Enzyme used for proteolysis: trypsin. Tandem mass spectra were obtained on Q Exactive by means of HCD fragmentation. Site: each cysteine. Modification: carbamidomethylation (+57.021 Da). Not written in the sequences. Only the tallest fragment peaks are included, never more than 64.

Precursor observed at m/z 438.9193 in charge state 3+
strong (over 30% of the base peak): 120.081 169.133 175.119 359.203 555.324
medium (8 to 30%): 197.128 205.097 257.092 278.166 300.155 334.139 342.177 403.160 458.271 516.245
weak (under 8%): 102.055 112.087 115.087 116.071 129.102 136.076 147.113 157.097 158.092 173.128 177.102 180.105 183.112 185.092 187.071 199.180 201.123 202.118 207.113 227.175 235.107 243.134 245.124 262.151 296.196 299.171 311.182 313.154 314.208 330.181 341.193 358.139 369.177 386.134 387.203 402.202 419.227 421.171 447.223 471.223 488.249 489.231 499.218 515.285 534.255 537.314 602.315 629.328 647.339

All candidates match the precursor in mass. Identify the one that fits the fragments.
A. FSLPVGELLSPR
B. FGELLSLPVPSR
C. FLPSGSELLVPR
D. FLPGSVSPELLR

Answer: B
For the b and y ions, the match counts are 4 for A, 11 for B, 1 for C and 1 for D.

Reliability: probable, 95%
Interpreted peaks: immonium E 102.055 | immonium R-17 112.087 | immonium F 120.081 | PS-28 internal 157.097 | y1-17 158.092 | PV-28 internal 169.133 | LS-28 internal 173.128 | y1 175.119 | a2 177.102 | y3^2 180.105 | LS-18 internal 183.112 | PS internal 185.092 | GE internal 187.071 | PV internal 197.128 | LL-28 internal 199.180 | LS internal 201.123 | b2 205.097 | LL internal 227.175 | EL internal 243.134 | y2-17 245.124 | y2 262.151 | y5^2 278.166 | LLS-18 internal 296.196 | GEL internal 300.155 | LLS internal 314.208 | b3 334.139 | y3-18 341.193 | y3-17 342.177 | y3 359.203 | a4 419.227 | b4 447.223 | y4 458.271 | y5-18 537.314 | y5 555.324 | b6-18 629.328 | b6 647.339